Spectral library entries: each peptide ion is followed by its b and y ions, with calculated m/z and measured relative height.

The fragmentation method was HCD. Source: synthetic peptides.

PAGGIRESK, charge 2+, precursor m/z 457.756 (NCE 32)
147.113 17 y1+
169.097 27 b2+
226.119 6 b3+
234.145 9 y2+
283.140 3 b4+
363.187 1 y3+
373.711 5 y7++
409.230 13 y8++
519.289 4 y4+
552.325 1 b6+
632.373 2 y5+
746.416 95 y7+
768.400 6 b8+
817.453 100 y8+

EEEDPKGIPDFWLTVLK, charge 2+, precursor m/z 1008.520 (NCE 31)
147.113 30 y1+
259.092 13 b2+
260.197 34 y2+
359.265 14 y3+
388.135 4 b3+
460.313 31 y4+
503.162 9 b4+
511.289 7 y8++
573.397 11 y5+
629.285 10 b11++
708.916 9 y12++
722.325 20 b12++
757.443 48 y13++
759.476 6 y6+
778.867 7 b13++
785.331 18 b7+
829.391 11 b14++
898.415 47 b8+
906.545 18 y7+
1110.495 11 b10+
1118.625 100 y9+
1231.708 8 y10+
1257.563 35 b11+
1288.730 33 y11+
1416.825 4 y12+
1443.643 8 b12+
1513.878 16 y13+

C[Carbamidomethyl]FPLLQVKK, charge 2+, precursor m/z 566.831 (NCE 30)
147.113 10 y1+
275.208 4 y2+
308.106 20 b2+
374.276 2 y3+
405.159 1 b3+
413.281 24 y7++
486.816 3 y8++
502.335 4 y4+
615.419 7 y5+
728.503 4 y6+
825.556 100 y7+
972.624 1 y8+

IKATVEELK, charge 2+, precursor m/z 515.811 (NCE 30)
147.113 6 y1+
242.186 14 b2+
260.197 12 y2+
313.223 4 b3+
389.239 3 y3+
414.271 1 b4+
459.269 41 y8++
513.340 1 b5+
518.282 5 y4+
617.350 6 y5+
642.382 1 b6+
718.398 17 y6+
771.425 9 b7+
789.435 100 y7+
884.509 1 b8+
917.530 9 y8+

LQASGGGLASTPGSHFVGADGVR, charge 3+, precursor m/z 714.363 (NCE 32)
175.119 11 y1+
242.150 100 b2+
274.187 1 y2+
313.187 23 b3+
331.209 48 y3+
337.185 1 y7++
400.219 3 b4+
446.236 5 y4+
479.249 7 y9++
514.262 6 b6+
517.273 3 y5+
522.765 3 y10++
551.275 2 y11++
571.283 3 b7+
574.294 27 y6+
599.802 60 y12++
650.326 14 y13++
673.363 20 y7+
693.842 12 y14++
729.360 22 y15++
785.902 6 y16++
814.413 6 y17++
820.431 22 y8+
842.924 6 y18++
871.434 15 y19++
914.950 16 y20++
950.469 24 y21++
957.490 10 y9+
1044.522 5 y10+
1101.544 8 y11+
1198.596 68 y12+
1299.644 10 y13+
1386.676 20 y14+
1457.713 11 y15+

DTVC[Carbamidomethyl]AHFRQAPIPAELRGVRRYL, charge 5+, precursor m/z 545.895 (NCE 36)
132.102 45 y1+
217.082 49 b2+
307.191 6 y7+++
316.150 2 b3+
344.886 24 y8+++
443.930 35 y11+++
460.283 4 y7++
513.975 15 y13+++
516.825 23 y8++
537.654 3 y14+++
558.256 2 b9++
593.775 5 b10++
616.865 7 y10++
632.374 8 y16+++
665.391 100 y11++
681.397 18 y17+++
721.933 3 y12++
727.083 22 y18+++
750.763 24 y19+++
770.460 28 y13++
804.106 24 y20+++

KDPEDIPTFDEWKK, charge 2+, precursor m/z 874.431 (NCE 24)
147.113 3 y1+
244.129 21 b2+
275.208 6 y2+
461.287 6 y3+
470.225 4 b4+
585.251 18 b5+
590.330 9 y4+
698.336 33 b6+
705.357 2 y5+
737.330 1 b12++
752.870 100 y12++
801.378 7 b13++
810.383 34 y13++
852.425 3 y6+
953.473 1 y7+
1050.526 44 y8+
1158.531 6 b10+
1163.609 13 y9+
1278.636 2 y10+
1287.574 4 b11+
1473.653 2 b12+
1504.732 4 y12+

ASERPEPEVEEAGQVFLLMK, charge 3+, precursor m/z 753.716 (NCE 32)
147.113 39 y1+
278.153 26 y2+
384.188 11 b7++
391.237 27 y3+
444.220 11 b4+
448.709 17 b8++
498.243 33 b9++
504.321 23 y4+
562.765 21 b10++
651.390 38 y5+
662.804 8 b12++
670.315 47 b6+
750.458 27 y6+
795.416 9 y14++
878.517 7 y7+
896.411 100 b8+
908.464 11 y16++
935.538 49 y8+
995.479 48 b9+
1006.575 34 y9+
1124.522 39 b10+
1135.618 16 y10+
1253.564 19 b11+
1264.661 12 y11+

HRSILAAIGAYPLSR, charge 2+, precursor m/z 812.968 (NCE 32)
175.119 50 y1+
262.151 6 y2+
294.167 38 b2+
460.277 11 b9++
472.288 35 y4+
495.796 11 b10++
577.327 8 b11++
744.438 23 y14++
749.442 7 b7+
763.410 28 y7+
862.526 9 b8+
876.494 26 y8+
947.531 23 y9+
990.584 30 b10+
1018.568 43 y10+
1131.652 35 y11+
1153.648 58 b11+
1244.736 10 y12+
1331.768 100 y13+

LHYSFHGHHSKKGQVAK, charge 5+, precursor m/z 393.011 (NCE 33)
147.113 80 y1+
218.150 63 y2+
251.150 100 b2+
315.700 6 y6++
317.218 22 y3+
328.198 27 y9+++
373.884 4 y10+++
379.748 9 y7++
392.891 8 y11+++
393.190 4 b6++
414.214 23 b3+
423.264 21 y8++
438.578 26 y12+++
487.600 5 y13+++
490.230 3 b8++
491.793 25 y9++
501.246 14 b4+
502.298 51 y5+
516.611 11 y14+++
588.833 23 y11++
630.393 41 y6+
657.363 16 y12++
758.488 11 y7+
842.394 4 b7+
845.520 10 y8+
982.579 6 y9+

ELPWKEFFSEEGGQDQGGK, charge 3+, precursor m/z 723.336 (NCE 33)
147.113 8 y1+
204.134 7 y2+
243.134 19 b2+
261.156 27 y3+
373.675 1 y8++
389.214 29 y4+
438.196 2 y9++
504.241 29 y5+
632.300 9 y6+
689.321 31 y7+
740.343 2 b12++
746.343 100 y8+
783.404 4 b6+
821.871 16 y15++
875.385 44 y9+
914.910 8 y16++
930.472 4 b7+
954.426 9 b16++
963.437 23 y17++
1004.428 14 y10+
1091.460 24 y11+
1238.528 11 y12+
1385.597 6 y13+
1514.639 4 y14+
1642.734 1 y15+